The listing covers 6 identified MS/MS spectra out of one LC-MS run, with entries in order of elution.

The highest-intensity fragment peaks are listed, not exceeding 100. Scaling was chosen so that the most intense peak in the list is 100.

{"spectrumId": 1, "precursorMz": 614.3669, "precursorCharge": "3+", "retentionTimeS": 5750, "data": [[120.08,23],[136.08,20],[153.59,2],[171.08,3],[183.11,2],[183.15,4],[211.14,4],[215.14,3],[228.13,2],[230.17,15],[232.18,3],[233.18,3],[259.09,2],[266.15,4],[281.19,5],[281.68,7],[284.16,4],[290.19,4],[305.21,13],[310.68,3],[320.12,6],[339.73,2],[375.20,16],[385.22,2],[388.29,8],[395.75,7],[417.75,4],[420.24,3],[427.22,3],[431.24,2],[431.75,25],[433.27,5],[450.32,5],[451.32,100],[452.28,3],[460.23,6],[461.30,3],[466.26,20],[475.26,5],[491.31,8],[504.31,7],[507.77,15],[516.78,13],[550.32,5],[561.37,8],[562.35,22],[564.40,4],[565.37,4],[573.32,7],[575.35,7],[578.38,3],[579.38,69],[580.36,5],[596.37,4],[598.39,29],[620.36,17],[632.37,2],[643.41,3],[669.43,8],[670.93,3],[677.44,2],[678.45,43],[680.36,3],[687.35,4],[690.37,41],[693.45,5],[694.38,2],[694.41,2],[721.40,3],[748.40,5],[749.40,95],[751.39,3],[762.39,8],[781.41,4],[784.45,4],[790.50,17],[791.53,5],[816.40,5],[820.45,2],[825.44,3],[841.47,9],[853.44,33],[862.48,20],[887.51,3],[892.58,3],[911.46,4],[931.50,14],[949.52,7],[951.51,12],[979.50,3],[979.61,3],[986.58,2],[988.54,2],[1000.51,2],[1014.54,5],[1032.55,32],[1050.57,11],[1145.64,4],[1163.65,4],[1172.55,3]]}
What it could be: {"(+304.21)-SVEEISTLVQK(+304.21)": "99%"}
Neutral mass: 1840.079 Da
Order not fixed by the main ion series: S1-V2
What each peak is: y1 = 451.32 | b4 = 749.40 | y2 = 579.38 | y3 = 678.45 | b7-H2O = 1032.55 | y2-NH3 = 562.35 | b5 = 862.48 | b3 = 620.36 | b6-H2O = 931.50 | cleaved tag = 305.21 | b7 = 1050.57 | b2 = 491.31 | y2-H2O = 561.37 | b6 = 949.52 | y2-NH3^2+ = 281.68 | y4 = 791.53 | y2^2+ = 290.19 | b8-H2O = 1145.64 | b8 = 1163.65 | TL internal = 215.14 | y6 = 979.61 | a4 = 721.40 | y5 = 892.58 | y3^2+ = 339.73 | VQ internal = 228.13 | EE internal = 259.09

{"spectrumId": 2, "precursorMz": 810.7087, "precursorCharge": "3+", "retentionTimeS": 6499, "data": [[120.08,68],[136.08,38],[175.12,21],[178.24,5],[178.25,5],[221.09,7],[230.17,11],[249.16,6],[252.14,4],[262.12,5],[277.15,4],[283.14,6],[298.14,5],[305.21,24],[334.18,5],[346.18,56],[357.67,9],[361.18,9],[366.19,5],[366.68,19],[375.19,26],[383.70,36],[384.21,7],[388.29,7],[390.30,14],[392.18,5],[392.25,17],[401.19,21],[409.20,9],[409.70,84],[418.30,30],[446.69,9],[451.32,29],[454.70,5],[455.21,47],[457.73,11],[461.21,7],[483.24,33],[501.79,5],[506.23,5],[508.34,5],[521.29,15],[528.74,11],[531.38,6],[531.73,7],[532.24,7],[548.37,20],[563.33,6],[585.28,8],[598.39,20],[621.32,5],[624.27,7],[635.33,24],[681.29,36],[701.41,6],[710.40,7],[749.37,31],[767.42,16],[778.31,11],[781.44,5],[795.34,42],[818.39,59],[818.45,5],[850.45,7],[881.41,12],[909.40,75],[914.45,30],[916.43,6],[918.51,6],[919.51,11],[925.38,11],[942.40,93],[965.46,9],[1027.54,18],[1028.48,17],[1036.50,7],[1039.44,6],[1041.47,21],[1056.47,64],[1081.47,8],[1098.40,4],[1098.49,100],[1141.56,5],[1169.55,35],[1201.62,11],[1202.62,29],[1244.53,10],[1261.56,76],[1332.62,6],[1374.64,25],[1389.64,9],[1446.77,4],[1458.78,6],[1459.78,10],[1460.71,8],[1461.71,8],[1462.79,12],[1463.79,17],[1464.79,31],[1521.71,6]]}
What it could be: {"(+304.21)-SENNC(+57.02)FLYGVFNGYDGNR": "99%"}
Neutral mass: 2429.104 Da
Order not fixed by the main ion series: G16-N17
What each peak is: y10 = 1098.49 | y8 = 942.40 | y11 = 1261.56 | b5 = 909.40 | imm. F = 120.08 | b6 = 1056.47 | y3 = 346.18 | y7 = 795.34 | imm. Y = 136.08 | y6 = 681.29 | b7 = 1169.55 | b4 = 749.37 | y12 = 1374.64 | b3 = 635.33 | cleaved tag = 305.21 | y1 = 175.12 | y9 = 1041.47 | a6 = 1028.48 | b1 = 392.25 | b2 = 521.29 | a5 = 881.41 | y7-NH3 = 778.31 | y8-NH3 = 925.38 | y11-NH3 = 1244.53 | b9 = 1389.64 | y10-NH3 = 1081.47 | YG internal = 221.09 | y4 = 461.21 | y5 = 624.27 | LY-CO internal = 249.16 | b8 = 1332.62 | y13 = 1521.71 | b6-NH3 = 1039.44 | a7 = 1141.56 | FN internal = 262.12 | LYG internal = 334.18 | LY internal = 277.15

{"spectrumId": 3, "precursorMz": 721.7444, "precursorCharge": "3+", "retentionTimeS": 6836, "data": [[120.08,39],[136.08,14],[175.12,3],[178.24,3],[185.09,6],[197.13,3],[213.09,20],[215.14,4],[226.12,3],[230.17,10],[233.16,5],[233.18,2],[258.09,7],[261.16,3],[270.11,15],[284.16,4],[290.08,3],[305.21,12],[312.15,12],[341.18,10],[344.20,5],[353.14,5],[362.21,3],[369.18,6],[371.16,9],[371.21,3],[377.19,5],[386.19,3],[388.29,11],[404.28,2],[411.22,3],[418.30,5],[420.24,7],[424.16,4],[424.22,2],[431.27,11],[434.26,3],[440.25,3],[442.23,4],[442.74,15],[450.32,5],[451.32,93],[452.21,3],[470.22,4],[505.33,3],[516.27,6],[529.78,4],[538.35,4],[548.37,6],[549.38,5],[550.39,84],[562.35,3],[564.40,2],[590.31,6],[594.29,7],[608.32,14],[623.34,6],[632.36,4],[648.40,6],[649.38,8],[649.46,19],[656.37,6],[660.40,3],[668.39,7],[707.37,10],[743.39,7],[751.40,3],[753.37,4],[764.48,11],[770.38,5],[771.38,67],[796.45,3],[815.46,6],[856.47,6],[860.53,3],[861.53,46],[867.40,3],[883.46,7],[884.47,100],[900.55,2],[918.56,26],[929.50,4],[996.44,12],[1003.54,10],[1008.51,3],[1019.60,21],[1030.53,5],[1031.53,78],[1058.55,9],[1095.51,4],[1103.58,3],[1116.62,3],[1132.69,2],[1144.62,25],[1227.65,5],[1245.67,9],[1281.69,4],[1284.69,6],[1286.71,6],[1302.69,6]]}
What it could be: {"(+304.21)-DTSYLFITGPDVVK(+304.21)": "99%"}
Neutral mass: 2162.211 Da
Order not fixed by the main ion series: T2-S3
What each peak is: b5 = 884.47 | y1 = 451.32 | y2 = 550.39 | b6 = 1031.53 | b4 = 771.38 | y5 = 861.53 | imm. F = 120.08 | y6 = 918.56 | b7 = 1144.62 | y7 = 1019.60 | PD internal = 213.09 | y3 = 649.46 | GPD internal = 270.11 | b3 = 608.32 | imm. Y = 136.08 | PDV internal = 312.15 | cleaved tag = 305.21 | y5^2+ = 431.27 | y4 = 764.48 | a6 = 1003.54 | b8 = 1245.67 | TGPD internal = 371.16 | a4 = 743.39 | b1 = 420.24 | b3-H2O = 590.31 | b9 = 1302.69 | b9-H2O = 1284.69 | GPDV internal = 369.18 | PD-CO internal = 185.09 | a5 = 856.47 | FIT-H2O internal = 344.20 | b8-H2O = 1227.65 | LF-CO internal = 233.16 | IT internal = 215.14 | b4-H2O = 753.37 | PDVV internal = 411.22 | LF internal = 261.16 | FIT internal = 362.21 | IT-H2O internal = 197.13 | a7 = 1116.62 | y8 = 1132.69 | YLF internal = 424.22 | y6-H2O = 900.55

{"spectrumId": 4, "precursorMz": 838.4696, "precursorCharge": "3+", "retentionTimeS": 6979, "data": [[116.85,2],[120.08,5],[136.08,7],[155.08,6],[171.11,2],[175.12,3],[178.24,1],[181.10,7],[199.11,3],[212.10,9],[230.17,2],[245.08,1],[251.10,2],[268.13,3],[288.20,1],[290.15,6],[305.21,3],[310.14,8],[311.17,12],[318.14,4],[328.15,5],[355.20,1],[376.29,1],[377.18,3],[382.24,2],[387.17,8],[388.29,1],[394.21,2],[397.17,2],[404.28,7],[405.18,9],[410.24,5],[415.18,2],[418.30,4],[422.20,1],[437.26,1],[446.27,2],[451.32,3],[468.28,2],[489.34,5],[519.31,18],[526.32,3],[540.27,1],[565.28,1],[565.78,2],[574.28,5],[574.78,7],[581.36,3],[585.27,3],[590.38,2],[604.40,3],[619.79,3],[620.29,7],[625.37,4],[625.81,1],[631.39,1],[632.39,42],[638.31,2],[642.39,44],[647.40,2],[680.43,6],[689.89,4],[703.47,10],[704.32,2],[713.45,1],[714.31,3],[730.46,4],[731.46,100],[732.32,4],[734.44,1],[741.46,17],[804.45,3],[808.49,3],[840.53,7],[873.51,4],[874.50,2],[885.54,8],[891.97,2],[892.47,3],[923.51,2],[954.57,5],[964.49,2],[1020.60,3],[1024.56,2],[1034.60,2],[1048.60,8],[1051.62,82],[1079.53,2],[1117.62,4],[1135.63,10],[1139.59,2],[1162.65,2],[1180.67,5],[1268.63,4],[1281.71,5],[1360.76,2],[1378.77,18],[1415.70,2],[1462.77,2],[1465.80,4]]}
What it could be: {"(+304.21)-VDLVPGYSPTEPNVVPVSALR": "99%"}
Neutral mass: 2512.387 Da
Order not fixed by the main ion series: P5-G6, P16-V17, S18-A19
What each peak is: b4 = 731.46 | y10 = 1051.62 | y6 = 642.39 | b3 = 632.39 | y13 = 1378.77 | b2 = 519.31 | y7 = 741.46 | PNV internal = 311.17 | b8 = 1135.63 | a4 = 703.47 | PGYS internal = 405.18 | PN internal = 212.10 | b6 = 885.54 | b7 = 1048.60 | PTE-H2O internal = 310.14 | imm. Y = 136.08 | PT-H2O internal = 181.10 | b1 = 404.28 | y8 = 840.53 | PG internal = 155.08 | y9 = 954.57 | PTE internal = 328.15 | y12 = 1281.71 | PNVV internal = 410.24 | y11 = 1180.67 | b8-H2O = 1117.62 | PGY internal = 318.14 | y13^2+ = 689.89 | y6-NH3 = 625.37 | y14 = 1465.80 | y1 = 175.12 | y10^2+ = 526.32 | cleaved tag = 305.21 | PT internal = 199.11 | a3 = 604.40 | a7 = 1020.60 | y17^2+ M+1 = 892.47 | y10-NH3 = 1034.60 | b11 = 1462.77 | PT-CO internal = 171.11 | y4 = 446.27 | y13-H2O = 1360.76 | y17^2+ = 891.97 | PTEPNV internal = 638.31 | y11-H2O = 1162.65 | PVSAL internal = 468.28 | SPTE internal = 415.18 | YS internal = 251.10 | a1 = 376.29 | PVSA internal = 355.20 | b4-H2O = 713.45 | y2 = 288.20

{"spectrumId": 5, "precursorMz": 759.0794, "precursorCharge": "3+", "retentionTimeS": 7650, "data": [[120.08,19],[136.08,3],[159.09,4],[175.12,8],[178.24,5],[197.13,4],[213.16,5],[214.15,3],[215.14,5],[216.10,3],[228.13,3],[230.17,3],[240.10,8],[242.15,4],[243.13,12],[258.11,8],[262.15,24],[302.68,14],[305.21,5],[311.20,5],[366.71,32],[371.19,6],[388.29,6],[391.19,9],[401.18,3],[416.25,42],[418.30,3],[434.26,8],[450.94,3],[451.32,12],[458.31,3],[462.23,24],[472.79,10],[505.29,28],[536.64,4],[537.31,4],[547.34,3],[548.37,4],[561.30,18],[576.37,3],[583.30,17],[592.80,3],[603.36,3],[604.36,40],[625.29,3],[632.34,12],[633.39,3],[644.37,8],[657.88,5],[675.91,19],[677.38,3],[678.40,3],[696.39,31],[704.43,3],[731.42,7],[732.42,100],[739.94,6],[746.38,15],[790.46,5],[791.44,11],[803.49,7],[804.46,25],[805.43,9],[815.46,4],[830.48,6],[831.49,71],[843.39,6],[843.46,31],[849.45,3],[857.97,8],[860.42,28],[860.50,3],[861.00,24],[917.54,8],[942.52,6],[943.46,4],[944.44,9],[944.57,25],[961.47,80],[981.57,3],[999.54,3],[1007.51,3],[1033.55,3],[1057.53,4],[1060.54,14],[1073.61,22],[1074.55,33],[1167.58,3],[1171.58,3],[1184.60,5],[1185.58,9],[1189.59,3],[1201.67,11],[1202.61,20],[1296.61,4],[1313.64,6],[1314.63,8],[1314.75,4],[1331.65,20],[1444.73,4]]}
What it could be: {"(+304.21)-EAVQVLEQLTNNAVAESR": "99%"}
Neutral mass: 2274.216 Da
Order not fixed by the main ion series: none
What each peak is: b4 = 732.42 | y9 = 961.47 | b5 = 831.49 | b3 = 604.36 | y10 = 1074.55 | y8 = 860.42 | b2 = 505.29 | b6 = 944.57 | y4 = 462.23 | y2 = 262.15 | b7 = 1073.61 | y11 = 1202.61 | y12 = 1331.65 | y5 = 561.30 | y7 = 746.38 | LE internal = 243.13 | y6 = 632.34 | b8 = 1201.67 | y11-NH3 = 1185.58 | y9-NH3 = 944.44 | y3 = 391.19 | b1 = 434.26 | EQ-H2O internal = 240.10 | y1 = 175.12 | EQ internal = 258.11 | y12-NH3 = 1314.63 | a5 = 803.49 | LEQ internal = 371.19 | y8-NH3 = 843.39 | y12-H2O = 1313.64 | y11-H2O = 1184.60 | cleaved tag = 305.21 | LT internal = 215.14 | VL internal = 213.16 | QL internal = 242.15 | y10-NH3 = 1057.53 | y13 = 1444.73 | y9-H2O = 943.46 | b9 = 1314.75 | LT-H2O internal = 197.13 | a4 = 704.43 | a3 = 576.37 | TN internal = 216.10 | TNNA internal = 401.18 | y11-H2O^2+ = 592.80 | QL-CO internal = 214.15 | VQ internal = 228.13

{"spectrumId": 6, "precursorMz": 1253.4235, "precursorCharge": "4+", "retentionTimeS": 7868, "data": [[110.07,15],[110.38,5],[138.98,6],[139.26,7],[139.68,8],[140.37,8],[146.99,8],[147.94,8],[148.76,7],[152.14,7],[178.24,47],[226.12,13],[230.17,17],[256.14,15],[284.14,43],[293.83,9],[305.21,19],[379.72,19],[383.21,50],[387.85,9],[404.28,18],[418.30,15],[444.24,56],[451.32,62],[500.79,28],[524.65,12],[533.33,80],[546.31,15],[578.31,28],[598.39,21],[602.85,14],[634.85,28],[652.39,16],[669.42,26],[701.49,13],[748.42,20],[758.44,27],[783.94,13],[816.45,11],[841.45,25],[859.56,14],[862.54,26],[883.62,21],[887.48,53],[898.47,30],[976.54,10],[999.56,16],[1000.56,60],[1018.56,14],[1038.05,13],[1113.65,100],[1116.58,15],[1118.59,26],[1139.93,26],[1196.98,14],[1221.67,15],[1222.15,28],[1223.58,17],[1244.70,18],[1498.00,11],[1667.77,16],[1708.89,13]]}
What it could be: {"(+304.21)-LDPQELLPWVVPNNQGIAQEEALHLIDEM(+15.99)DLNGDK(+304.21)K(+304.21)": "90%"}
Neutral mass: 5009.665 Da
Order not fixed by the main ion series: P3-Q4, P8-V11, P12-D34
What each peak is: b7 = 1113.65 | b2 = 533.33 | y1 = 451.32 | b6 = 1000.56 | b5 = 887.48 | PWV internal = 383.21 | b4 = 758.44 | y2 = 883.62 | cleaved tag = 305.21 | imm. H = 110.07 | b1 = 418.30 | y25^2+ = 1708.89

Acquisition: The sample was prepared from Homo sapiens. Recorded for this sample: strain: GSC456; material: glioblastoma stem cells; health: glioblastoma; fraction: 04. Proteolytic enzyme: trypsin. Instrument and fragmentation method: Orbitrap Fusion Lumos, HCD.